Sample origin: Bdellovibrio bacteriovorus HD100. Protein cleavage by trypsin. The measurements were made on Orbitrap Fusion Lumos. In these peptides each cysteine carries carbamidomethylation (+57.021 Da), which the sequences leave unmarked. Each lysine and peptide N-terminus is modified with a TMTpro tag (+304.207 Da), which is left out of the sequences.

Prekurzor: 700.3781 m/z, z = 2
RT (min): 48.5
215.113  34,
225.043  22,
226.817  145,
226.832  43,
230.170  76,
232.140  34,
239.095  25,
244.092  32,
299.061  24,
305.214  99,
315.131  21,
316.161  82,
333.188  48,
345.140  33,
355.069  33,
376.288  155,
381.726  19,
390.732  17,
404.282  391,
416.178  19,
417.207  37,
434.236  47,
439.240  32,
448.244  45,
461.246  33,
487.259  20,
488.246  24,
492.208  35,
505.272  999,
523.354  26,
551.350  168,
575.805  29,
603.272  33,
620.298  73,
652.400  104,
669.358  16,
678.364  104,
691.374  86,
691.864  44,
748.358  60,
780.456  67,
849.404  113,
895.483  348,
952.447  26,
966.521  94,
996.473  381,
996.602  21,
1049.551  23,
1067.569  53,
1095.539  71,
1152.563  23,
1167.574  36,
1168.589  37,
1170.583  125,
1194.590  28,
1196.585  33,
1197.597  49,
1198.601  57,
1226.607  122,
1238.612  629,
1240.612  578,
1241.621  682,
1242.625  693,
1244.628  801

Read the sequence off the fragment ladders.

Precursor (2+) at m/z 700.3781: neutral mass 1398.742 Da.

y series | from C-terminus | start H2O + H+ (19.018):
y2 232.140: +213.122 = possibly G + R, or N + V
y3 333.188: +101.048 = T
y4 434.236: +101.048 = T
y5 505.272: +71.036 = A
y6 620.298: +115.026 = D
y7 748.358: +128.060 = Q
y8 849.404: +101.046 = T
y9 996.473: +147.069 = F
Interval from the last y ion to the full peptide (MH+): 403.28 = V with the terminal +304.21

b ions, from the N-terminus, starting at a proton (1.007):
b1 404.282: +403.275 = V with the terminal +304.21
b2 551.350: +147.068 = F
b3 652.400: +101.050 = T
b4 780.456: +128.056 = Q
b5 895.483: +115.027 = D
b6 966.521: +71.038 = A
b7 1067.569: +101.048 = T
Whole peptide (MH+, less water) minus the last b ion: 314.17 = residues left unassigned

That gives VFTQDATT[213.122]; these steps do not settle the rest.

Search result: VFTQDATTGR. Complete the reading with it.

The gap of 213.122 is GR, calculated 213.123.
Peptide mass: 1398.743 Da (calculated).

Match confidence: confident
Assignments: 215.113 is y2-NH3 | 232.140 is y2 | 244.092 is internal QD | 305.214 is cleaved tag | 315.131 is internal QDA | 316.161 is y3-NH3 | 333.188 is y3 | 345.140 is internal TQD | 376.288 is a1 | 404.282 is b1 | 416.178 is internal TQDA | 417.207 is y4-NH3 | 434.236 is y4 | 487.259 is y5-H2O | 488.246 is y5-NH3 | 492.208 is internal FTQD | 505.272 is y5 | 523.354 is a2 | 551.350 is b2 | 603.272 is y6-NH3 | 620.298 is y6 | 652.400 is b3 | 691.374 is precursor-H2O 2+ | 691.864 is precursor-NH3 2+ | 748.358 is y7 | 780.456 is b4 | 849.404 is y8 | 895.483 is b5 | 966.521 is b6 | 996.473 is y9 | 1049.551 is b7-H2O | 1067.569 is b7